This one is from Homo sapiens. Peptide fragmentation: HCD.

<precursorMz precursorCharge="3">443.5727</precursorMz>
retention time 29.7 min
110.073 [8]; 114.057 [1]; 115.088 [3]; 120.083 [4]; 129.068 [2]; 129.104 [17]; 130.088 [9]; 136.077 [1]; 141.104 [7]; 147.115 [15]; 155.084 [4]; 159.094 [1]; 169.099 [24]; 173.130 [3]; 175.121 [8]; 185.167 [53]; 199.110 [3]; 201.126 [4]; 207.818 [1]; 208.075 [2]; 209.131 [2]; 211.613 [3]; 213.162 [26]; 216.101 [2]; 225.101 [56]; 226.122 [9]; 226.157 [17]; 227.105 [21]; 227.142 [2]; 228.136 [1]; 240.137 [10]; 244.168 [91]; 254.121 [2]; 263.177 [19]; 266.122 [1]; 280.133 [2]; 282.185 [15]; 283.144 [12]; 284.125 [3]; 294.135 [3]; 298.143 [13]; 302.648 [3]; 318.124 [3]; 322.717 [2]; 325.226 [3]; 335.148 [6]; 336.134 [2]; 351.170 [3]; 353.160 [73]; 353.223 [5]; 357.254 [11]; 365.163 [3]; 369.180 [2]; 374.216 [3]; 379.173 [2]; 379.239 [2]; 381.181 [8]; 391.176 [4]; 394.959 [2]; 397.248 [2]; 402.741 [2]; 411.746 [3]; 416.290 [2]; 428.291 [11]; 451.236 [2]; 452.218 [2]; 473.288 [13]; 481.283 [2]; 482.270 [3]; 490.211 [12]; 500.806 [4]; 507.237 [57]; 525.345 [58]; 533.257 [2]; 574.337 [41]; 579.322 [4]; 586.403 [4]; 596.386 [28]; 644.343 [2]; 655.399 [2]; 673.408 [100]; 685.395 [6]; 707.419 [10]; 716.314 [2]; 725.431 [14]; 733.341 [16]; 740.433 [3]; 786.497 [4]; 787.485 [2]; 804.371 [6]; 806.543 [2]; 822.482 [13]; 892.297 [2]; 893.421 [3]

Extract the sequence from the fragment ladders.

Precursor record: m/z 443.5727 | charge 3+ | neutral mass 1327.696 Da.

Beginning at water plus a proton (19.018), read the y ions from the C-terminus:
y1 147.115: +128.097 = K
y2 244.168: +97.053 = P
y3 357.254: +113.086 = L/I
y4 428.291: +71.037 = A
y5 525.345: +97.054 = P
y6 596.386: +71.041 = A
y7 725.431: +129.045 = E
y8 822.482: +97.051 = P
Interval from the last y ion to the full peptide (MH+): 506.22 = a gap (residues unknown)

b series from the N-terminal end, starting value H+ (1.007):
b2 225.101: +224.094 = a gap consistent with H + S
b3 353.160: +128.059 = Q
b5 507.237: +154.077 = a gap consistent with G + P
b7 733.341: +226.104 = a gap consistent with E + P
b8 804.371: +71.030 = A

So far the sequence reads <gap 224.094>Q<gap 154.077>PEAPALPK, with masses in place of the unread parts. Each L may be isoleucine.

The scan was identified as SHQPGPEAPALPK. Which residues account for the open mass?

The gap of 224.094 is SH, calculated 224.091.
The gap of 154.077 is PG, calculated 154.074.
Its calculated mass is 1327.688 Da, and the precursor gives 1327.696.

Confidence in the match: 0.99
Fragment matches: 244.168 -> y2; 353.160 -> b3; 525.345 -> y5; 507.237 -> b5; 225.101 -> b2; 596.386 -> y6; 169.099 -> internal AP; 227.105 -> internal PE; 263.177 -> y5^2; 129.104 -> y1-H2O; 226.157 -> y2-H2O; 733.341 -> b7; 282.185 -> internal PAL; 147.115 -> y1; 725.431 -> y7; 298.143 -> internal PEA; 822.482 -> y8; 283.144 -> internal QPG; 490.211 -> b5-NH3; 357.254 -> y3; 428.291 -> y4; 240.137 -> internal APA; 707.419 -> y7-H2O; 226.122 -> internal QP; 130.088 -> y1-NH3; 110.073 -> H immonium; 381.181 -> internal PGPE; 141.104 -> internal AP-CO; 804.371 -> b8; 335.148 -> b3-H2O; 353.223 -> internal APAL; 155.084 -> internal PG; 579.322 -> internal PEAPAL; 411.746 -> y8^2; 199.110 -> internal PE-CO; 284.125 -> internal GPE; 302.648 -> b6^2; 294.135 -> b6-NH3^2; 452.218 -> internal PGPEA; 716.314 -> b7-NH3; 369.180 -> internal EAPA; 402.741 -> y8-H2O^2; 280.133 -> internal PEA-H2O; 336.134 -> b3-NH3; 379.239 -> internal PALP; 227.142 -> y2-NH3; 254.121 -> b5^2